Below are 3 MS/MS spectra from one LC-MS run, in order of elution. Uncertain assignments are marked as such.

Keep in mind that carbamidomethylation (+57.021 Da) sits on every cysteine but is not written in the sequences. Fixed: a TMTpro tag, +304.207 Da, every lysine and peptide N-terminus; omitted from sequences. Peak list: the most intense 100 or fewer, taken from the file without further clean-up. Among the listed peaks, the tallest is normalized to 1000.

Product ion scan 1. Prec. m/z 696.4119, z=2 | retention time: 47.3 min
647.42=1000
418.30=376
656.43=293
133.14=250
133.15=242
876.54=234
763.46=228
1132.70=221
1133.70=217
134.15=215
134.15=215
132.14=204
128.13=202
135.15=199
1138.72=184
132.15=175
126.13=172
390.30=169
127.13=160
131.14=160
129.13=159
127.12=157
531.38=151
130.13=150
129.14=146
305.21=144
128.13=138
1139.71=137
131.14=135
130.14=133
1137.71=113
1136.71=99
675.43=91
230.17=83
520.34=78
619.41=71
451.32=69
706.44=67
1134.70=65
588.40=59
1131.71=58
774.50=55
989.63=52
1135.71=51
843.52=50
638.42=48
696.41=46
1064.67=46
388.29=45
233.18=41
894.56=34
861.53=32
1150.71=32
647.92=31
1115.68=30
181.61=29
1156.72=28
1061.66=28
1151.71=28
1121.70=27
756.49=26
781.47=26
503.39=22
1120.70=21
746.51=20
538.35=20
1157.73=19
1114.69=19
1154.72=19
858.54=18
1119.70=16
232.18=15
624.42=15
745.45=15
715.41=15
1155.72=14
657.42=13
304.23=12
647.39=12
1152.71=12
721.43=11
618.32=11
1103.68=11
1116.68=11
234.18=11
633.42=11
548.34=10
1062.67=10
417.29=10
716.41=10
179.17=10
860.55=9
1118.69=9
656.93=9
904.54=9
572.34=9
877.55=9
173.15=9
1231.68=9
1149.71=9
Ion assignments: 647.42 parent-H3PO4++; 418.30 b1; 133.14 reporter; 133.15 reporter; 876.54 y6-H3PO4; 763.46 y5-H3PO4; 134.15 reporter; 134.15 reporter; 132.14 reporter; 128.13 reporter; 135.15 reporter; 132.15 reporter; 126.13 reporter; 390.30 a1; 127.13 reporter; 131.14 reporter; 129.13 reporter; 127.12 reporter; 531.38 b2; 130.13 reporter; 129.14 reporter; 305.21 whole tag; 128.13 reporter; 131.14 reporter; 130.14 reporter; 675.43 b4; 520.34 y2-H3PO4; 619.41 y3-H3PO4; 451.32 y1; 706.44 y4-H3PO4; 588.40 b3; 774.50 b5; 843.52 b6-H3PO4; 696.41 parent++; 647.92 parent-H3PO4++ iso1; 756.49 b5-H2O; 503.39 a2; 746.51 a5; 618.32 y2; 877.55 y6-H3PO4 iso1
Suggested sequence: IIGSVS(ph)K
Est. probability: 99%
Modified residues: phosphorylation on S6; Precursor mass error: +0.7 ppm; Matched intensity: 72%; Order taken from the database: none

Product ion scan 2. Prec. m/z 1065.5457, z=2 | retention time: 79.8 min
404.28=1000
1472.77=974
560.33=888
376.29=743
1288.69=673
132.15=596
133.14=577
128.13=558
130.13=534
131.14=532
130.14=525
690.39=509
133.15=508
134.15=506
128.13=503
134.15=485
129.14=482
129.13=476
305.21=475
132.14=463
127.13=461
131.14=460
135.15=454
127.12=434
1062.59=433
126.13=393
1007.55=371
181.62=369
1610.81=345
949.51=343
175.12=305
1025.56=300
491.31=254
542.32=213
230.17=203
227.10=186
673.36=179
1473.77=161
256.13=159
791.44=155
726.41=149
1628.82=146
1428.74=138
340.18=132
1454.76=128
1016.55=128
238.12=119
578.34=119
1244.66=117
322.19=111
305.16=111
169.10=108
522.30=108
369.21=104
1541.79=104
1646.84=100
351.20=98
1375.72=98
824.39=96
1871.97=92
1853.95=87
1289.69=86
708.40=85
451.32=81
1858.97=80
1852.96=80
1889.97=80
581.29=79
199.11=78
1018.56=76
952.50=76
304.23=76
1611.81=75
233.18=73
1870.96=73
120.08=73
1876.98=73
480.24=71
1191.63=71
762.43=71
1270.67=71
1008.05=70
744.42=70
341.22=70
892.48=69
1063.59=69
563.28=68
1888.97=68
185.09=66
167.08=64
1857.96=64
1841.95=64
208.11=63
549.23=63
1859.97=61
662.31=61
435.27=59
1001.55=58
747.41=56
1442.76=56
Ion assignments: 404.28 b1; 1472.77 y14; 560.33 b3-H3PO4; 376.29 a1; 1288.69 y12; 132.15 reporter; 133.14 reporter; 128.13 reporter; 130.13 reporter; 131.14 reporter; 130.14 reporter; 690.39 y6; 133.15 reporter; 134.15 reporter; 128.13 reporter; 134.15 reporter; 129.14 reporter; 129.13 reporter; 305.21 whole tag; 132.14 reporter; 127.13 reporter; 131.14 reporter; 135.15 reporter; 127.12 reporter; 1062.59 y10; 126.13 reporter; 949.51 y9; 175.12 y1; 491.31 b2; 227.10 PE internal; 673.36 y6-NH3; 1473.77 y14 iso1; 256.13 PAS internal; 791.44 y7; 1628.82 y16-H3PO4; 340.18 PEL internal; 1454.76 y14-H2O; 1016.55 parent-H3PO4++; 238.12 PAS-H2O internal; 322.19 y2; 305.16 y2-NH3; 169.10 PA internal; 522.30 y4; 369.21 PASI internal; 1541.79 y15-H3PO4; 1375.72 y13; 824.39 b5-H2O; 1289.69 y12 iso1; 581.29 PSPELG internal; 199.11 TP internal; 120.08 immonium F; 1191.63 y11; 1270.67 y12-H2O; 744.42 b5-H3PO4; 892.48 y8; 1063.59 y10 iso1; 185.09 PS internal; 167.08 PS-H2O internal; 435.27 y3
Suggested sequence: VSS(ph)PSPELGTTPASIFR
Est. probability: 95%
Modified residues: phosphorylation on S3; Precursor mass error: +1.8 ppm; Matched intensity: 80%; Order taken from the database: P12-A13

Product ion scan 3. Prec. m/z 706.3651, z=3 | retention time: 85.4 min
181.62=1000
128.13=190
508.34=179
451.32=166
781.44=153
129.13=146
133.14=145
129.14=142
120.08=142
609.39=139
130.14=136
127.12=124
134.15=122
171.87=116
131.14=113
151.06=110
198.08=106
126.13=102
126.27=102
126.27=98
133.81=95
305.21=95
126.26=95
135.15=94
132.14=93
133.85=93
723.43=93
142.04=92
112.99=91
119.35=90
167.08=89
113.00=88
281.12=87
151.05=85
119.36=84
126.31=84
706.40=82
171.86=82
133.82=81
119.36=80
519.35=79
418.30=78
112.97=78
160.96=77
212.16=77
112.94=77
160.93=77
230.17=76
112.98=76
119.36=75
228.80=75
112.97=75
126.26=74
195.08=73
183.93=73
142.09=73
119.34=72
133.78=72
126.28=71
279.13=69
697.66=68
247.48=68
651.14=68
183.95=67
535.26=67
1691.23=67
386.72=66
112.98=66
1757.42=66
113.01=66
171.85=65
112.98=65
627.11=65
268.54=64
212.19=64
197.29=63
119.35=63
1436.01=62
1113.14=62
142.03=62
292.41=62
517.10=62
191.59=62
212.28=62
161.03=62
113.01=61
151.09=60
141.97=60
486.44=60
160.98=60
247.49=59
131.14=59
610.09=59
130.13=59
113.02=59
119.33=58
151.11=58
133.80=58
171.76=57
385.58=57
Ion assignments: 128.13 reporter; 508.34 y2; 451.32 y1; 781.44 b4; 129.13 reporter; 133.14 reporter; 129.14 reporter; 120.08 immonium F; 609.39 y3; 130.14 reporter; 127.12 reporter; 134.15 reporter; 131.14 reporter; 126.13 reporter; 305.21 whole tag; 135.15 reporter; 132.14 reporter; 723.43 y4; 519.35 b2; 418.30 b1; 131.14 reporter; 130.13 reporter
Suggested sequence: LTFDTTFS(ph)PNTGK
Est. probability: 65%
Close rivals: LTFDTT(ph)FSPNTGK - 15%; LTFDT(ph)TFSPNTGK - 10%
Localization is not certain.

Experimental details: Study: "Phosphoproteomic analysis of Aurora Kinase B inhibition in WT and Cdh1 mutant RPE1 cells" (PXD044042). The biological source of the sample is Homo sapiens. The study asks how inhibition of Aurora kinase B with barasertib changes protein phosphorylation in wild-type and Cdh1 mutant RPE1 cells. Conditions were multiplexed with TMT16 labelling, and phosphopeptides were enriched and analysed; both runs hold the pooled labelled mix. Experimental condition: strain: RPE1; material: cells; tmt mix: wild type and Cdh1 mutant, barasertib and untreated. Enzymatic digestion was performed using trypsin. MS/MS on Orbitrap Eclipse, fragmentation by HCD.